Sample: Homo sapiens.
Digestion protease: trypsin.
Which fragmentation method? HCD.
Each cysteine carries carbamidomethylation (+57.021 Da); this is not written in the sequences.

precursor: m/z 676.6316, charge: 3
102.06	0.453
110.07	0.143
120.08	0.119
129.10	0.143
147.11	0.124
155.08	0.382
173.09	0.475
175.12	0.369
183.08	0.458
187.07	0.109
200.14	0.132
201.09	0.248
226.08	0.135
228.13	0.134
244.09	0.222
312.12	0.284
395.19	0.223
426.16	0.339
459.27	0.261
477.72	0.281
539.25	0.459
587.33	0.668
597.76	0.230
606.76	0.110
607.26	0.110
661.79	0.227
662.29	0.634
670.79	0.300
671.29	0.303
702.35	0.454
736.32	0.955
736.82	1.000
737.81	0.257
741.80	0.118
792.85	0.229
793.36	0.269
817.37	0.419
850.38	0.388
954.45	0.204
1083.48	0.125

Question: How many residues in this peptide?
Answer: 17 residues.

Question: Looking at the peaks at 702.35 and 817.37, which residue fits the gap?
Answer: Here the gap is 115.02, a match for aspartate (D) with its residue mass of 115.03.

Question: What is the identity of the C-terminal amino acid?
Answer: Arginine, written R.

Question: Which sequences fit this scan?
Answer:
1) EAENLMQEEHDN[+0.9840]QANVR (strong, 95%)

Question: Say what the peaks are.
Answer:
175.12 y1
459.27 y4
587.33 y5
702.35 y6
817.37 y7
954.45 y8
477.72 y8^2+
1083.48 y9
606.76 y10^2+
670.79 y11^2+
736.32 y12^2+
792.85 y13^2+
201.09 b2
597.76 y10-H2O^2+
661.79 y11-H2O^2+
662.29 y11-NH3^2+
183.08 b2-H2O
312.12 b3-H2O
426.16 b4-H2O
539.25 b5-H2O
102.06 a1
173.09 a2
200.14 int NL-CO
226.08 int EN-H2O
228.13 int NL
244.09 int EN
110.07 imm(H)
607.26 y10^2+ 13C
671.29 y11^2+ 13C
736.82 y12^2+ 13C
793.36 y13^2+ 13C